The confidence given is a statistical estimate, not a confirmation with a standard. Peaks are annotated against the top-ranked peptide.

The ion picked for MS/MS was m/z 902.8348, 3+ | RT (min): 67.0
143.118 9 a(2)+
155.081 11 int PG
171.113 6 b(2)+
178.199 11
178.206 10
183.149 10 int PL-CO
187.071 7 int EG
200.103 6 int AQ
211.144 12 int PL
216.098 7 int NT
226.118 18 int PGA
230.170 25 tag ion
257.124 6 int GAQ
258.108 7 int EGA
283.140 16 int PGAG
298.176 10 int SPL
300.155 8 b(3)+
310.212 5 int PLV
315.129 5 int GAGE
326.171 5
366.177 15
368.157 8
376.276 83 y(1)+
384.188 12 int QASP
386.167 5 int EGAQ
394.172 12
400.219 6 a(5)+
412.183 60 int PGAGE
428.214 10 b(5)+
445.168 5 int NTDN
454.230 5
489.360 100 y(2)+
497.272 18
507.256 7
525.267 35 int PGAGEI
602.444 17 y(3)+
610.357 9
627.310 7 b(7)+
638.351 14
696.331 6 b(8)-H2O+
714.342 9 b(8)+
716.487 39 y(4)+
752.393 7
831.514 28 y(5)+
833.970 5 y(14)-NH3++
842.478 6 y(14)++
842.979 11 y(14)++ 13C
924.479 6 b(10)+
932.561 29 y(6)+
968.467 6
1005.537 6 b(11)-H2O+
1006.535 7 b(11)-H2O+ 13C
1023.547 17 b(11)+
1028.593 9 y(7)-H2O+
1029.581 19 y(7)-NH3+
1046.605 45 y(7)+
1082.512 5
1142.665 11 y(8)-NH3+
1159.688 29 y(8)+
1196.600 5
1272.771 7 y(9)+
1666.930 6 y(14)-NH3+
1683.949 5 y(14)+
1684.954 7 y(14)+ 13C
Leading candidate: GIEGAQASPLVPGAGEIINTDNIIK[+229.1629]
Reliability: near certain, 99%
Runners-up: none
Modified residues: a TMT 6/10/11-plex tag on K25
Intensity explained: 86%
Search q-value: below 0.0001
Protein's organism: Mus musculus
Neutral mass: 2705.483 Da
Residues whose order the peaks leave open: G1-I2, G4-A5, Q6-A7, P9-L10, P12-E16

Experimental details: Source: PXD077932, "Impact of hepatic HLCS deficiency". Sampled organism(s): Mus musculus. Study of how liver-specific loss of the biotin ligase Hlcs, which removes all biotin-dependent carboxylation, changes the liver proteome. Livers of 24 h fasted Hlcs floxed mice injected with eGFP (control) or iCre virus were pooled in one TMT 10-plex set and fractionated into 24 fractions. The sample: run type: fraction series; material: liver; genotype: Hlcs floxed; time: 24 h fasted; tmt mix: eGFP-injected control and iCre-injected Hlcs liver knockout; fraction: 15. The digestion used trypsin. Mass spectrometer: Orbitrap Fusion Lumos. Fragmentation method: HCD.